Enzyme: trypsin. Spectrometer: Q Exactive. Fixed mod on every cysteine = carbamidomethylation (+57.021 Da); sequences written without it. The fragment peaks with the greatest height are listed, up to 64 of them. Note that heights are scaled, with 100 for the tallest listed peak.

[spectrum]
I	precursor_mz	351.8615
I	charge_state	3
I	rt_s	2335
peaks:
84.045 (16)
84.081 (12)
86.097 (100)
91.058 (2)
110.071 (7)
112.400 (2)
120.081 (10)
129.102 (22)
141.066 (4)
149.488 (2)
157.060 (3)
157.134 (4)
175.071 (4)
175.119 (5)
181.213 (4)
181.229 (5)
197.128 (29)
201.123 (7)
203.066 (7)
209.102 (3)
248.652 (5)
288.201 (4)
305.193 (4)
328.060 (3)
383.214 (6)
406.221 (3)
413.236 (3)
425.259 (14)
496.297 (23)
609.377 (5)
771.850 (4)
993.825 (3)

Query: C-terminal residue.
L/I = leucine or isoleucine.

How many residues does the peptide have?
9 residues in total.

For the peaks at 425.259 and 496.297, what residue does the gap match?
The interval measures 71.038 and matches alanine (A), residue mass 71.037.

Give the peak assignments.
288.201 (y2 +RI) | 425.259 (y3 +H) | 496.297 (y4 +A) | 248.652 (y4^2+) | 609.377 (y5 +I) | 305.193 (y5^2+) | 406.221 (y7^2+ +SD) | 175.071 (int. SD-CO) | 201.123 (int. LS) | 203.066 (int. SD) | 209.102 (int. AH) | 84.045 (immonium E-H2O) | 86.097 (immonium L/I) | 110.071 (immonium H)

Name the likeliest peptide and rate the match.
1. ELSDIAHRI [99%]